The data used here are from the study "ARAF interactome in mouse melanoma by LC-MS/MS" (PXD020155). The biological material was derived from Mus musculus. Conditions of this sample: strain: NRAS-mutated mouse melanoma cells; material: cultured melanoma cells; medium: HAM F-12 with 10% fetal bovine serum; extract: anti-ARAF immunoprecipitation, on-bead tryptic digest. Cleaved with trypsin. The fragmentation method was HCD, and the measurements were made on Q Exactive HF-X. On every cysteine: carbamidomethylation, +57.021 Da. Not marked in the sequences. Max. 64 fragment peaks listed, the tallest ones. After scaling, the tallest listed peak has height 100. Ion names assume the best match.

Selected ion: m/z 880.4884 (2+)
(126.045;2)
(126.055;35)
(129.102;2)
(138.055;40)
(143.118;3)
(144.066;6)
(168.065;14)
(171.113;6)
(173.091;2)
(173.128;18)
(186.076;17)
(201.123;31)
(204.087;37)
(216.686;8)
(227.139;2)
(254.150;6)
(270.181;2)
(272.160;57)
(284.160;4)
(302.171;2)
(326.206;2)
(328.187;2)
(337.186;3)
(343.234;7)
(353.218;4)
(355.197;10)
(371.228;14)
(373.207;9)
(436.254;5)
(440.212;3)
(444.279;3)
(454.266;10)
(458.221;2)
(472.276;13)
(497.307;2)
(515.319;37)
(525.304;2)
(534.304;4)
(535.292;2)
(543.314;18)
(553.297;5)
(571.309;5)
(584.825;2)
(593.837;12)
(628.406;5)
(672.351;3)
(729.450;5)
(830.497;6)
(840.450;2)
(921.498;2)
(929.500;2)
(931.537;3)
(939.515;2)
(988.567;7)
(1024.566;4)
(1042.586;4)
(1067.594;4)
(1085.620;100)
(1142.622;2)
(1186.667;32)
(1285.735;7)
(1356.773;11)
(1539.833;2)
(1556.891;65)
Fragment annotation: 515.32: y5, 628.41: y6, 729.45: y7, 830.50: y8, 931.54: y9, 988.57: y10, 1085.62: y11, 543.31: y11++, 1186.67: y12, 593.84: y12++, 1285.74: y13, 1356.77: y14, 201.12: b2, 272.16: b3, 371.23: b4, 472.28: b5, 929.50: b10, 1042.59: b11, 129.10: y1-H2O, 497.31: y5-H2O, 534.30: y11-H2O++, 254.15: b3-H2O, 353.22: b4-H2O, 454.27: b5-H2O, 1024.57: b11-H2O, 173.13: a2, 343.23: a4, 444.28: a5, 138.06: oxonium HexNAc fragment, 144.07: oxonium HexNAc fragment, 168.07: oxonium HexNAc-2H2O, 186.08: oxonium HexNAc-H2O, 204.09: oxonium HexNAc, 1556.89: Y0, 143.12: int VA-CO, 171.11: int VA, 173.09: int AT, 270.18: int VAV, 355.20: int VTPG, 458.22: int PGTTT, 571.31: int PGTTTL
Rank 1: TVAVTPGTTTLPATVK with O-linked sugar of composition HexNAc1 (+203.079 Da); the site is not settled (probable, 90%)
Precursor neutral mass: 1758.962 Da